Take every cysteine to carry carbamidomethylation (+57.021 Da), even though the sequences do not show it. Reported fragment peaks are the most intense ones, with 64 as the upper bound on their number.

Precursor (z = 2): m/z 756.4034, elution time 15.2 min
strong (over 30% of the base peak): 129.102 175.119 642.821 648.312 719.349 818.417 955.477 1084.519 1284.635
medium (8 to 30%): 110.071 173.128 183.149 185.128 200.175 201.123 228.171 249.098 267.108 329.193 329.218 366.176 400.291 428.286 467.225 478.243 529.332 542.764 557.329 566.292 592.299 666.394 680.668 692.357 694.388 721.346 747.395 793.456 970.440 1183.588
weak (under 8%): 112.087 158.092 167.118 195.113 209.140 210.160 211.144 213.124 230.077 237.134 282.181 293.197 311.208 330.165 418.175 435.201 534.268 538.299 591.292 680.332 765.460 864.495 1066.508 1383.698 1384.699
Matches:
1) KVTVEHVAGGVMER 99%
Modifications: none
Explained intensity: 81%
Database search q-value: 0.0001
Order not fixed by the main ion series: M12-E13
Fragment annotation:
110.071 → imm H
112.087 → imm R-NH3
158.092 → y1-NH3
173.128 → VT-CO internal
175.119 → y1
200.175 → a2
201.123 → VT internal
209.140 → HV-CO internal
210.160 → b2-H2O
211.144 → b2-NH3
228.171 → b2
237.134 → HV internal
249.098 → EH-H2O internal
267.108 → EH internal
311.208 → b3-H2O
329.218 → b3
330.165 → TVE internal
366.176 → VEH internal
400.291 → a4
418.175 → y3-NH3
428.286 → b4
435.201 → y3
467.225 → TVEH internal
478.243 → y9++
529.332 → a5
534.268 → y4
542.764 → y10++
557.329 → b5
591.292 → y5
592.299 → y11++
642.821 → y12++
648.312 → y6
666.394 → a6
692.357 → y13++
694.388 → b6
719.349 → y7
747.395 → prec-H2O++
765.460 → a7
793.456 → b7
818.417 → y8
864.495 → b8
955.477 → y9
1066.508 → y10-H2O
1084.519 → y10
1183.588 → y11
1284.635 → y12
1383.698 → y13
1384.699 → y13 iso1

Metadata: The sample was sourced from Roseburia intestinalis L1-82. The sample: strain: L1-82; genome: PRJNA30005; medium: YCFA with 0.5% glucose; time: mid-exponential phase. The protease here was trypsin. Note that the data were acquired on Q Exactive with HCD fragmentation.